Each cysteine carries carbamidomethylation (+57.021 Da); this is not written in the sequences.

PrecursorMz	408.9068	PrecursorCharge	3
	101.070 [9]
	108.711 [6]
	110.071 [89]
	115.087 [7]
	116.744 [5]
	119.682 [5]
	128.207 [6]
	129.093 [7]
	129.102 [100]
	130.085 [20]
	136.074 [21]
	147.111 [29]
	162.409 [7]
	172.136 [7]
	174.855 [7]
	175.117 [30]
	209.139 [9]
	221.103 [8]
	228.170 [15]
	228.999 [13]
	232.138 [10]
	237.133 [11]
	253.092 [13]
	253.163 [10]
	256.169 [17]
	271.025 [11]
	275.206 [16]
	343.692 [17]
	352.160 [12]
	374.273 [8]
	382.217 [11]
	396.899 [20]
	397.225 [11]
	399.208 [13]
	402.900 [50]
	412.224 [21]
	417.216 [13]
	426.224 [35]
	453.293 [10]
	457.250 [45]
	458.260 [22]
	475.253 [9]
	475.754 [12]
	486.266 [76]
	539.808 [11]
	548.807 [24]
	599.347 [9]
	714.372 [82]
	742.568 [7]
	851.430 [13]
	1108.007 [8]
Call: LRSEIDHVKK [99%]
Intensity explained: 62%; Bond coverage: 6 of 9; Measured neutral mass: 1223.699 Da; Stretches of unproven order: L1-E4
Marked peaks:
	101.070 [9] ?
	108.711 [6] ?
	110.071 [89] imm(H)
	115.087 [7] ?
	116.744 [5] ?
	119.682 [5] ?
	128.207 [6] ?
	129.093 [7] ?
	129.102 [100] y1-H2O
	130.085 [20] y1-NH3
	136.074 [21] ?
	147.111 [29] y1
	162.409 [7] ?
	172.136 [7] ?
	174.855 [7] ?
	175.117 [30] ?
	209.139 [9] int HV-CO
	221.103 [8] ?
	228.170 [15] int VK
	228.999 [13] ?
	232.138 [10] ?
	237.133 [11] int HV
	253.092 [13] int DH
	253.163 [10] b2-NH3
	256.169 [17] y4^2
	271.025 [11] ?
	275.206 [16] y2
	343.692 [17] ?
	352.160 [12] int DHV
	374.273 [8] y3
	382.217 [11] ?
	396.899 [20] ?
	397.225 [11] ?
	399.208 [13] ?
	402.900 [50] prec-H2O^3
	412.224 [21] ?
	417.216 [13] b7-H2O^2
	426.224 [35] b7^2
	453.293 [10] ?
	457.250 [45] ?
	458.260 [22] ?
	475.253 [9] ?
	475.754 [12] b8^2
	486.266 [76] b4
	539.808 [11] ?
	548.807 [24] ?
	599.347 [9] b5
	714.372 [82] b6
	742.568 [7] ?
	851.430 [13] b7
	1108.007 [8] ?

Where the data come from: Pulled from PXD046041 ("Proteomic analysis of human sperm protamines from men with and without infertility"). Material from Homo sapiens was analysed. Sample conditions: material: sperm; extract: acid-extracted protamines, gel bands of protamine 1 and 2. Peptides were produced with trypsin as the protease. Source instrument: Orbitrap Fusion Lumos.